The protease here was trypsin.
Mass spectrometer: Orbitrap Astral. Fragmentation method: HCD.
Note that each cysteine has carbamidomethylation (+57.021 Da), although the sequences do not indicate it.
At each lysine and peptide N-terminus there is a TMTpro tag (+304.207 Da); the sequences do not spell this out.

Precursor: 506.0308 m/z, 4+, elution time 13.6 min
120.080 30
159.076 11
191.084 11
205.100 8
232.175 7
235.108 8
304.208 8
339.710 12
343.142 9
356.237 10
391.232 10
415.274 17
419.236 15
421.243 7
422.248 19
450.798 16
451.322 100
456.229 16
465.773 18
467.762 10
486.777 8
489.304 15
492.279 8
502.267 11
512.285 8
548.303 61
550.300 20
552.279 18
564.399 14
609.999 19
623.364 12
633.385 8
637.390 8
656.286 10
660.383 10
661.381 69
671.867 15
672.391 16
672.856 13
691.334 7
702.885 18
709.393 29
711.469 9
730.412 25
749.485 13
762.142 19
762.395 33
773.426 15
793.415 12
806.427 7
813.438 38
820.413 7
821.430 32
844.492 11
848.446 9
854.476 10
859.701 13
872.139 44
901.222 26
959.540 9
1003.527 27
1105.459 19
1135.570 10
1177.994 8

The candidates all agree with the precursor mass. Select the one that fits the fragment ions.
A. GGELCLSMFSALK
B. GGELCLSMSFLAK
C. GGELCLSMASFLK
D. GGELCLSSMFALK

Chosen: C (GGELCLSMASFLK). Counting the matched b and y ions gives 5 for A, 4 for B, 7 for C and 5 for D.

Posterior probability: 99%
Fragment ions: imm. F = 120.080, y3(2+) = 356.237, y1 = 451.322, y6-17(2+) = 492.279, b3 = 548.303, y2 = 564.399, a4 = 633.385, b4 = 661.381, y9-18(2+) = 671.867, y3 = 711.469, y11-17(2+) = 793.415, b5 = 821.430, b7-18 = 1003.527